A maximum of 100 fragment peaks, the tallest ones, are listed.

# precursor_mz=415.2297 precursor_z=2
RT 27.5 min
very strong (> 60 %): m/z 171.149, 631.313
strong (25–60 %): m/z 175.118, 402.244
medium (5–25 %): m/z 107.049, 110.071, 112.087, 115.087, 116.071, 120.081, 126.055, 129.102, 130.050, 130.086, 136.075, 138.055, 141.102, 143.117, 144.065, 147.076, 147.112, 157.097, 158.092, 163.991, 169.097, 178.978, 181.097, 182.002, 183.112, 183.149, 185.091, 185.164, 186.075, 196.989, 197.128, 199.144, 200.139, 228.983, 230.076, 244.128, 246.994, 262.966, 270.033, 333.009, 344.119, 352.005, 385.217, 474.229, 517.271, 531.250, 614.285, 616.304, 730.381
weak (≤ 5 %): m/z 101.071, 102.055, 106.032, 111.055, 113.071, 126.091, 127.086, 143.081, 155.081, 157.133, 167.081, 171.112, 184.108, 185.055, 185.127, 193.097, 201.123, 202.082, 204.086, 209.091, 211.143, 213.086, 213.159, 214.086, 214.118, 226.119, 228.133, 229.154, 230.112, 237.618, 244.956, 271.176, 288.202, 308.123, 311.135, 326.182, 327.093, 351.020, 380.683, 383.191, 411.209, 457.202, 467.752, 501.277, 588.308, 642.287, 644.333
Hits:
  VVNDNLR (almost certain, 99%)
Mods: none
Calculated mass: 828.4454 Da
Explained intensity: 38%
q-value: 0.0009
Residues the ladder does not order: none
Ions assigned: 175.118 -> y1 | 288.202 -> y2 | 402.244 -> y3 | 517.271 -> y4 | 631.313 -> y5 | 730.381 -> y6 | 199.144 -> b2 | 158.092 -> y1-NH3 | 271.176 -> y2-NH3 | 385.217 -> y3-NH3 | 614.285 -> y5-NH3 | 171.149 -> a2 | 344.119 -> int. NDN | 457.202 -> int. NDNL | 112.087 -> Imm-R-NH3

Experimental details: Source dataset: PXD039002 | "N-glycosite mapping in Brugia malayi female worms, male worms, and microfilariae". organism=Brugia malayi. Proteins were subjected to digestion with trypsin. The peptide ions were fragmented by HCD; the mass spectrometer was Q Exactive.